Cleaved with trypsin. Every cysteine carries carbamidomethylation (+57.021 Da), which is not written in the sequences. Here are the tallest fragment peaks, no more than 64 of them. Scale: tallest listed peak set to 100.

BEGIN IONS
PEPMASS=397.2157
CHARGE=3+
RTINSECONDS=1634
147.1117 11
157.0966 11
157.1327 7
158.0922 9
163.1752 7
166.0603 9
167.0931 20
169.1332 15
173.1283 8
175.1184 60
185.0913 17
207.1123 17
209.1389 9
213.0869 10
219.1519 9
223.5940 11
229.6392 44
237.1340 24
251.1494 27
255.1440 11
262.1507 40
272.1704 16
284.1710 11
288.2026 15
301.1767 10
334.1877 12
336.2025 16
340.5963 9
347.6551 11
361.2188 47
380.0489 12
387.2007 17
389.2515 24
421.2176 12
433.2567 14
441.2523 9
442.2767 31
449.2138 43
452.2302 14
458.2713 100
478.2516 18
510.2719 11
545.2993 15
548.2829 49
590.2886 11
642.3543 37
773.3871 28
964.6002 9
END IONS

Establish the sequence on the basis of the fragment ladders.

Given a precursor m/z of 397.2157 and a charge of 3+, the neutral mass equals 1188.625 Da.

In the y series, reading runs from the C-terminus and begins at water plus a proton (19.018):
y1 175.1184: +156.1006 = R
y2 262.1507: +87.0323 = S
y3 361.2188: +99.0681 = V
y4 458.2713: +97.0525 = P
y5 545.2993: +87.0280 = S
y6 642.3543: +97.0550 = P
From the final y ion to the full peptide (MH+): 547.28 = a gap (residues unknown)

From the N-terminus, the b series, with one proton (1.007) as its origin:
b2 213.0869: +212.0796 = possibly D + P (order not shown)
b4 449.2138: +236.1269 = possibly H + V (order not shown)
b5 548.2829: +99.0691 = V

So far the sequence reads [gap 212.0796][gap 236.1269]VPSPVSR, with masses in place of the unread parts.

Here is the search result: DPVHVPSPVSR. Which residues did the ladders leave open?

212.0796 Da is DP, whose residues add up to 212.080.
236.1269 Da is VH, whose residues add up to 236.127.
The whole peptide comes to 1188.625 Da, against 1188.625 measured.

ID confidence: 0.99
Peaks accounted for:
y4	458.2713
y1	175.1184
b5	548.2829
y3	361.2188
y4++	229.6392
b4	449.2138
y2	262.1507
y6	642.3543
internal-VH	237.1340
a2	185.0913
internal-VHV	336.2025
y5	545.2993
internal-PVHV	433.2567
internal-PVH	334.1877
a4	421.2176
b2	213.0869
y1-NH3	158.0922
internal-VH-CO	209.1389